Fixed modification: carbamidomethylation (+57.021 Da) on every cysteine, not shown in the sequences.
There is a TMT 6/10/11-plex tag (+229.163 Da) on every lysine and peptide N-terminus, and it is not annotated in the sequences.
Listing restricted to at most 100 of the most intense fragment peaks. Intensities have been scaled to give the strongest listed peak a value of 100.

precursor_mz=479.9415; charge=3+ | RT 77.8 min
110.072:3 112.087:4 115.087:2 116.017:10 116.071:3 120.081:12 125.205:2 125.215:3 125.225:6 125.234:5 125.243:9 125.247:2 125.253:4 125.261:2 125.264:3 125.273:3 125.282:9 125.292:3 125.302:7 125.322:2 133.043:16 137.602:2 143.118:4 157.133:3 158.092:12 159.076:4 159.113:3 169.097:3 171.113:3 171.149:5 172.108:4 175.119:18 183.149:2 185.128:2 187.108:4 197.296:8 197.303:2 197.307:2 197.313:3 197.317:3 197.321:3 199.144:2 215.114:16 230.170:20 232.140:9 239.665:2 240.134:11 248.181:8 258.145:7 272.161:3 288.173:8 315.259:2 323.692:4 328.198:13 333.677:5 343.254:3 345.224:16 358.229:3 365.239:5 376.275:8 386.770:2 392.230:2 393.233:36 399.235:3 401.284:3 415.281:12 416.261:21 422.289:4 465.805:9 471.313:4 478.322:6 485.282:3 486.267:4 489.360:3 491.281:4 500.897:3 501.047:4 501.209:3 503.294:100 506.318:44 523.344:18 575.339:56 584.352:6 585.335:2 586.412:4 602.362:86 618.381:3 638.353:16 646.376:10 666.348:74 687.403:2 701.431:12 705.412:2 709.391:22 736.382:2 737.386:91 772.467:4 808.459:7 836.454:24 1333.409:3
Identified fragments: 503.294 y5+, 737.386 b4+, 602.362 y6+, 666.348 b3+, 506.318 b2+, 393.233 b1+, 836.454 b5+, 709.391 a4+, 416.261 y4+, 230.170 whole tag, 175.119 y1+, 638.353 a3+, 345.224 y3+, 215.114 y2-NH3+, 133.043 C(cam) immonium, 328.198 y3-NH3+, 158.092 y1-NH3+, 701.431 y7+, 240.134 VSA-H2O internal, 232.140 y2+, 808.459 a5+, 258.145 VSA internal, 478.322 a2+, 584.352 y6-H2O+, 365.239 a1+, 171.149 VV-CO internal, 159.076 SA internal, 772.467 y8+, 486.267 y5-NH3+, 143.118 AV-CO internal, 112.087 R-NH3 immonium, 187.108 VS internal, 272.161 SAL internal, 171.113 AV internal, 485.282 y5-H2O+, 157.133 AL-CO internal, 159.113 VS-CO internal, 169.097 VS-H2O internal, 399.235 y4-NH3+, 185.128 AL internal, 585.335 y6-NH3+, 199.144 VV internal
Suggested sequence: YLCAVVSALGR
Chance of being right: 0.99
PTMs: only the fixed ones; Elemental formula: C61[13C]4H109N16[15N]O17S; Calculated mass: 1436.8013 Da; Precursor mass error: +1.0 ppm; Explained intensity: 70%; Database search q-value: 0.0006; Protein: Hemoglobin subunit beta-1 (hbb1, P84610); Residues: 134-144; Neutral mass: 1436.803 Da; Residues whose order the peaks leave open: none

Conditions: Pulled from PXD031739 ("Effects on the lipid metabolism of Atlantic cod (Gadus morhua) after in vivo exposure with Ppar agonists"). Sample origin: Gadus morhua. Recorded for this sample: material: liver. Proteins were proteolysed with trypsin. Acquisition: HCD on Q Exactive.